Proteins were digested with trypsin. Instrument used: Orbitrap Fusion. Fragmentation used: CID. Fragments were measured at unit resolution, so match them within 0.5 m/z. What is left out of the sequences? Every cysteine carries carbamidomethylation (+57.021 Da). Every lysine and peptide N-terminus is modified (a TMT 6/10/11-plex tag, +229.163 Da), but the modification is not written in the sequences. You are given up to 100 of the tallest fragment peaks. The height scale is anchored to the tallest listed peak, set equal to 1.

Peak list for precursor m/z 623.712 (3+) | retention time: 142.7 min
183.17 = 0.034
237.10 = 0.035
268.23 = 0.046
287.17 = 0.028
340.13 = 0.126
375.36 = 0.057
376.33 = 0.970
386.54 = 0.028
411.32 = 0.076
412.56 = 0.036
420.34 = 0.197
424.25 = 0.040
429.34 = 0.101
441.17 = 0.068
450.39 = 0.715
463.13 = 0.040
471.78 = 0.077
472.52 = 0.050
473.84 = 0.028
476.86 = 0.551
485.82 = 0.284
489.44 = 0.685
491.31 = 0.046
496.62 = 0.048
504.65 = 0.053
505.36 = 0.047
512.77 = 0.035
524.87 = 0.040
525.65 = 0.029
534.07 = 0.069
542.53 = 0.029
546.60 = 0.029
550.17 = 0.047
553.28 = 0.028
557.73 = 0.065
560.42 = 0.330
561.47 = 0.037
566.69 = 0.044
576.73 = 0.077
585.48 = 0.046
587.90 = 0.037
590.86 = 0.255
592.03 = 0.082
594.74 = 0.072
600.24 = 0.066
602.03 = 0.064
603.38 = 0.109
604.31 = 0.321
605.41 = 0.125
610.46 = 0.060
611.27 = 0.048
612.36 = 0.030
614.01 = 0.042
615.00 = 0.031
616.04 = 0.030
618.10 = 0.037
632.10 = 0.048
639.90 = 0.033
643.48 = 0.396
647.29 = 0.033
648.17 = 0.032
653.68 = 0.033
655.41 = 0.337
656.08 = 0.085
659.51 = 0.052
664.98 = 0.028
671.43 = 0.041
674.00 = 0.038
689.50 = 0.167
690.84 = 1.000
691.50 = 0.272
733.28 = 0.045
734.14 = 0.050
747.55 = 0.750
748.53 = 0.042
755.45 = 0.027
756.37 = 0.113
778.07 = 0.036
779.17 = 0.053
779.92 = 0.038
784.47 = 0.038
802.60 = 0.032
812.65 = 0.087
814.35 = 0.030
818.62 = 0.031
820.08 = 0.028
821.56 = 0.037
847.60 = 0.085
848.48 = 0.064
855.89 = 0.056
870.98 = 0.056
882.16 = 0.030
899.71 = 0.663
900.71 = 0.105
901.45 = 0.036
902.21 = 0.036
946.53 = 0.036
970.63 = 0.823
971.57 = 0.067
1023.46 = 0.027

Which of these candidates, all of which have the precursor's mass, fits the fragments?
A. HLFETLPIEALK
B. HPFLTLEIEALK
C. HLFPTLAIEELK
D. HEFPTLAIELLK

A (HLFETLPIEALK). Ion types: b and y; matched: 17 for A, 11 for B, 7 for C and 8 for D.

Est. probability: 99%
Identified fragments:
| m/z | ion |
|---|---|
| 690.84 | b10++ |
| 376.33 | y1 |
| 970.63 | b6 |
| 747.55 | b11++ |
| 450.39 | y6++ |
| 489.44 | y2 |
| 899.71 | y6 |
| 476.86 | b6-H2O++ |
| 655.41 | b9++ |
| 560.42 | y3 |
| 485.82 | b6++ |
| 590.86 | b8++ |
| 420.34 | b5-H2O++ |
| 689.50 | y4 |
| 756.37 | b4 |
| 900.71 | y6 M+1 |
| 429.34 | b5++ |
| 971.57 | b6 M+1 |
| 671.43 | y4-H2O |
| 561.47 | y3 M+1 |
| 802.60 | y5 |